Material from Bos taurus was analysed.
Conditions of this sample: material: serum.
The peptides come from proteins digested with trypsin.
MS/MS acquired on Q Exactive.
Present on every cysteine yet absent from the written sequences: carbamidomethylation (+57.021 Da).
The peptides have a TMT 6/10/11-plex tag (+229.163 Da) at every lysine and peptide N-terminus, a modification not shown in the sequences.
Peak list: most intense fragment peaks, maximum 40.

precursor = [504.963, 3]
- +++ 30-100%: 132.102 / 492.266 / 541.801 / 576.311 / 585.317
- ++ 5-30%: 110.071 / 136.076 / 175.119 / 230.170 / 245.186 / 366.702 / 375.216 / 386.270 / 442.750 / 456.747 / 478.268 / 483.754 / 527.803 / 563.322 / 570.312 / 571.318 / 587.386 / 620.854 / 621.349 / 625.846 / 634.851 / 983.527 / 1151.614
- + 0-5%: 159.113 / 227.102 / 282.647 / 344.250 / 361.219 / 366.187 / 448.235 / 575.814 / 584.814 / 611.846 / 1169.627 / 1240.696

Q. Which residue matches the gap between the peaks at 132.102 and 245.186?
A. Spacing 113.084 -> leucine or isoleucine (L/I), residue mass 113.084.

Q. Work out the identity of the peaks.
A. y1 +L at 132.10, y2 +L at 245.19, b1 +R at 386.27, b4 2+ +HPE at 375.22, b5 2+ +Y at 456.75, b6 +A at 983.53, b6 2+ at 492.27, b7 2+ +V at 541.80, b8 +S at 1169.63, b8 2+ at 585.32, b9 2+ +V at 634.85, b4-NH3 2+ at 366.70, b5-NH3 2+ at 448.24, b6-NH3 2+ at 483.75, b8-H2O at 1151.61, b8-H2O 2+ at 576.31, b9-H2O 2+ at 625.85, PE internal at 227.10, immonium H at 110.07, immonium Y at 136.08, tag ion at 230.17

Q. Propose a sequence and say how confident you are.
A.
  RHPEYAVSVLL [0.99]